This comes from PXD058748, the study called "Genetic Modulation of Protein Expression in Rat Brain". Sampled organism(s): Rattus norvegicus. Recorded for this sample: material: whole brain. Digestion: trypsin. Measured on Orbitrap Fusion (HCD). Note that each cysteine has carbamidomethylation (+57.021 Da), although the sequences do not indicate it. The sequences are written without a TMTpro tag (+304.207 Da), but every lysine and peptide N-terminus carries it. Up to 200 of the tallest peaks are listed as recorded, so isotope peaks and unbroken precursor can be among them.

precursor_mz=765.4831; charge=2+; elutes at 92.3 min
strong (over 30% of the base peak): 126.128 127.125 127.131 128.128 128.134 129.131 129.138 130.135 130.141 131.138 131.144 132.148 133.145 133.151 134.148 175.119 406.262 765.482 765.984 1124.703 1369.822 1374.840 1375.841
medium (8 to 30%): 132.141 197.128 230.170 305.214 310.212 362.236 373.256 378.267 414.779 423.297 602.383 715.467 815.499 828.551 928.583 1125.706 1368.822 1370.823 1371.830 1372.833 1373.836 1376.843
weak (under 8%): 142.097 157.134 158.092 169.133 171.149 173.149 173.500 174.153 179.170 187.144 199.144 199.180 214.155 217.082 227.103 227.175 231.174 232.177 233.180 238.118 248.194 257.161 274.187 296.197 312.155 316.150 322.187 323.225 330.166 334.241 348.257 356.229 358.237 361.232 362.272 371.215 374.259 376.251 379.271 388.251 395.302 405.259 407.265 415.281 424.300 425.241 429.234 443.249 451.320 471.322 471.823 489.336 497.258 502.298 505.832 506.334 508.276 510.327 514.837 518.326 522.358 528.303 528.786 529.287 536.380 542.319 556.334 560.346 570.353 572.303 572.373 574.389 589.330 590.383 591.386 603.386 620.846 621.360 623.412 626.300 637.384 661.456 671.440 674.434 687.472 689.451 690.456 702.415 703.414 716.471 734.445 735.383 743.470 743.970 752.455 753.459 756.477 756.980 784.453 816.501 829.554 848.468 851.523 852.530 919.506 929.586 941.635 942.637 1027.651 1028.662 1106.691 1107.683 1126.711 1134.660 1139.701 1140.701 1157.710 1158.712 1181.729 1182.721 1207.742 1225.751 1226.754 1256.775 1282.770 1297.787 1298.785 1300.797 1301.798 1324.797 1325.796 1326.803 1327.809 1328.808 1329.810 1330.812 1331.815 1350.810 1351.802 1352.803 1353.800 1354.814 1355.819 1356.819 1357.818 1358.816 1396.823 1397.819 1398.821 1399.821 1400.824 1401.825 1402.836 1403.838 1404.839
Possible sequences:
1) TPVILISEVVR: 99%
Elemental formula: C64[13C]7H125N15[15N]2O19
Precursor mass error: +0.2 ppm
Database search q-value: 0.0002
Protein: Huntingtin (Htt, P51111)
Location: 2660-2670
Protein's organism: Rattus norvegicus
Peak labels: 175.119 -> y1+, 274.187 -> y2+, 373.256 -> y3+, 502.298 -> y4+, 589.330 -> y5+, 702.415 -> y6+, 815.499 -> y7+, 928.583 -> y8+, 1027.651 -> y9+, 1124.703 -> y10+, 406.262 -> b1+, 602.383 -> b3+, 715.467 -> b4+, 828.551 -> b5+, 941.635 -> b6+, 1157.710 -> b8+, 1256.775 -> b9+, 158.092 -> y1-NH3+, 257.161 -> y2-NH3+, 356.229 -> y3-NH3+, 572.303 -> y5-NH3+, 1106.691 -> y10-H2O+, 1107.683 -> y10-NH3+, 1139.701 -> b8-H2O+, 378.267 -> a1+, 574.389 -> a3+, 687.472 -> a4+, 756.477 -> p-H2O++, 765.482 -> p++, 169.133 -> int PV-CO, 171.149 -> int VV-CO, 197.128 -> int PV, 199.144 -> int VV, 199.180 -> int IL-CO, 217.082 -> int SE, 227.175 -> int IL, 310.212 -> int PVI, 312.155 -> int ISE-H2O, 316.150 -> int SEV, 330.166 -> int ISE, 423.297 -> int PVIL, 429.234 -> int ISEV, 443.249 -> int LISE, 536.380 -> int PVILI, 623.412 -> int PVILIS, 305.214 -> whole tag, 126.128 -> reporter, 127.125 -> reporter, 127.131 -> reporter, 128.128 -> reporter, 128.134 -> reporter, 129.131 -> reporter, 129.138 -> reporter, 130.135 -> reporter, 130.141 -> reporter, 131.138 -> reporter, 131.144 -> reporter, 132.141 -> reporter, 132.148 -> reporter, 133.145 -> reporter, 133.151 -> reporter, 134.148 -> reporter, 374.259 -> y3+ isotope, 379.271 -> a1+ isotope, 407.265 -> b1+ isotope, 424.300 -> int PVIL isotope, 603.386 -> b3+ isotope, 703.414 -> y6+ isotope, 716.471 -> b4+ isotope, 756.980 -> p-H2O++ isotope, 765.984 -> p++ isotope, 816.501 -> y7+ isotope, 829.554 -> b5+ isotope, 929.586 -> y8+ isotope, 942.637 -> b6+ isotope, 1028.662 -> y9+ isotope, 1125.706 -> y10+ isotope, 1126.711 -> y10+ 2nd isotope, 1140.701 -> b8-H2O+ isotope, 1158.712 -> b8+ isotope